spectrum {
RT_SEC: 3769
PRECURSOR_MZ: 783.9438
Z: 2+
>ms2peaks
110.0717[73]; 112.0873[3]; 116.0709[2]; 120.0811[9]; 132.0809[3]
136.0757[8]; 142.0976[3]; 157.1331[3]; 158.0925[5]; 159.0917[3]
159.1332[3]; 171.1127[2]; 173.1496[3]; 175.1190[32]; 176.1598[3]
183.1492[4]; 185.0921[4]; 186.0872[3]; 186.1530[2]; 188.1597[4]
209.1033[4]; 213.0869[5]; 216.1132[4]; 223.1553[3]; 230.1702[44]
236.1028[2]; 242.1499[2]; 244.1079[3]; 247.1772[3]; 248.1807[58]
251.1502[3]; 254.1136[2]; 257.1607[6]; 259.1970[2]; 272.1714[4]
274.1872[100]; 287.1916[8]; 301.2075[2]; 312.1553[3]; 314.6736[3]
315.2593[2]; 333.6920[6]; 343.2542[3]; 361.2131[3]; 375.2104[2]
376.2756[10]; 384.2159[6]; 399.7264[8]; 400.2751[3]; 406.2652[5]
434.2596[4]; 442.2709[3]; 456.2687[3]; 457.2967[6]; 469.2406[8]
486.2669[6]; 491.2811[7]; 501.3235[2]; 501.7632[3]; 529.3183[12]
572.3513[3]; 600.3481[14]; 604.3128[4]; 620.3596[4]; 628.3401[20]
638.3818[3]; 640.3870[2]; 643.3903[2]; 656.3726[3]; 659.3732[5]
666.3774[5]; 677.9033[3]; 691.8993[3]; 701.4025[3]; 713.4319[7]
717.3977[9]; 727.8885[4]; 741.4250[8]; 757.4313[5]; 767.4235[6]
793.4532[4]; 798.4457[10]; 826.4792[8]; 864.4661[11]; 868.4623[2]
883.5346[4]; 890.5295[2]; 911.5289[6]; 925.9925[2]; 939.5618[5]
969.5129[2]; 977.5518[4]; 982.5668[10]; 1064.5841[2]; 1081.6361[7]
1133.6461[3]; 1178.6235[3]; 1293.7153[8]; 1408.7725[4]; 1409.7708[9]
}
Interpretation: [TMT6plex]-GFGHIGIAVPDVR (prob. 99%)
PTMs: a TMT 6/10/11-plex tag on the N-terminus | Chemical formula: C69[13C]4H116N19[15N]O18 | Calculated monoisotopic mass: 1565.8881 Da | Error: -9.6 ppm | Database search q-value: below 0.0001 | Species: Equus caballus
Fragment annotation: 175.1190: y1; 274.1872: y2; 486.2669: y4; 656.3726: y6; 826.4792: y8; 939.5618: y9; 1133.6461: y11; 287.1916: b1; 434.2596: b2; 491.2811: b3; 628.3401: b4; 741.4250: b5; 798.4457: b6; 399.7264: b6 2+; 911.5289: b7; 456.2687: b7 2+; 982.5668: b8; 1081.6361: b9; 1293.7153: b11; 158.0925: y1-NH3; 257.1607: y2-NH3; 469.2406: y4-NH3; 259.1970: a1; 406.2652: a2; 600.3481: a4; 713.4319: a5; 883.5346: a7; 171.1127: IG internal; 185.0921: PD-CO internal; 213.0869: PD internal; 223.1553: HI-CO internal; 242.1499: GIA internal; 251.1502: HI internal; 312.1553: VPD internal; 110.0717: imm. H; 112.0873: imm. R-NH3; 120.0811: imm. F; 230.1702: intact tag

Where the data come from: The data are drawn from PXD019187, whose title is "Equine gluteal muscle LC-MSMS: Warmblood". Sample: Equus caballus. Conditions of this sample: strain: Warmblood; material: gluteus medius muscle; mixed groups: myofibrillar myopathy and control horses in one TMT10 set; extract: RIPA buffer protein extract, tryptic peptides. The proteins were cleaved with trypsin. Data acquired on Q Exactive HF.